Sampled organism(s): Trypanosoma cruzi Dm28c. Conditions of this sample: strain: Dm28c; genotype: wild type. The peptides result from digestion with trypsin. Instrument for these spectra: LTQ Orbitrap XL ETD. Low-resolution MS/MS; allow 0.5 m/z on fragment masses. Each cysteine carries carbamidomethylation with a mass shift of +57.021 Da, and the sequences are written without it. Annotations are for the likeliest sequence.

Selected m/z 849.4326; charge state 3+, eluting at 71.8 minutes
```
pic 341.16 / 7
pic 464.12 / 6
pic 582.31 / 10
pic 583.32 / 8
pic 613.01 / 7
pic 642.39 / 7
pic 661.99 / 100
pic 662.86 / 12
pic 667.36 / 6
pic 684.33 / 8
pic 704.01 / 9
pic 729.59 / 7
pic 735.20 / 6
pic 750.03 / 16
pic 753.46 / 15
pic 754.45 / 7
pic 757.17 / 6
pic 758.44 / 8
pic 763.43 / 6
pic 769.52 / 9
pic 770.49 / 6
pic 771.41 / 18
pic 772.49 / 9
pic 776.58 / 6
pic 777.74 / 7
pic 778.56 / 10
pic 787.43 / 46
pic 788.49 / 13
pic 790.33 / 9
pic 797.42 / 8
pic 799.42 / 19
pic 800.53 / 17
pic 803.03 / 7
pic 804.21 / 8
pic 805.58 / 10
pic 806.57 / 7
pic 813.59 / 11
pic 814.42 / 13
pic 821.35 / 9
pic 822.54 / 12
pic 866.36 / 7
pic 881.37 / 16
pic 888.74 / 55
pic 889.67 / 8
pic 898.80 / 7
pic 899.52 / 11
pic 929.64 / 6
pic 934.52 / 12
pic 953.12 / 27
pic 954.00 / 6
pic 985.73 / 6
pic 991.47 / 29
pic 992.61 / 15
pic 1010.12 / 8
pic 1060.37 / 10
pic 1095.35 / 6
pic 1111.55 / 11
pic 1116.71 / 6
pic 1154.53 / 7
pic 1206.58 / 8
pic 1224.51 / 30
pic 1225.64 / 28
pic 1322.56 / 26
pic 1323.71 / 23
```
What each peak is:
ion	m/z
y4	464.12
b11²⁺	613.01
b6	642.39
y12²⁺	661.99
b7-H2O	753.46
b14-H2O²⁺ or y7-H2O	769.52
b7	771.41
b7+i	772.49
b14²⁺	778.56
y7	787.43
y7+i	788.49
y16²⁺	888.74
y8	934.52
y17²⁺	953.12
b18²⁺	985.73
y9	991.47
y9+i	992.61
y19²⁺	1060.37
b10	1111.55
y10	1154.53
b11-H2O	1206.58
b11	1224.51
y12	1322.56
y12+i	1323.71
Interpretation: EQAVTLEPQDIPAYGFPLLSSDR (confident)
Mods: none
Molecular formula: C114H176N28O38
Precursor mass error: +2.3 ppm
Explained intensity: 57%
Bond coverage: 11 of 22
Protein: Uncharacterized protein (TCDM_03266, V5BJK7)
Location: 597-619
Neutral mass: 2545.276 Da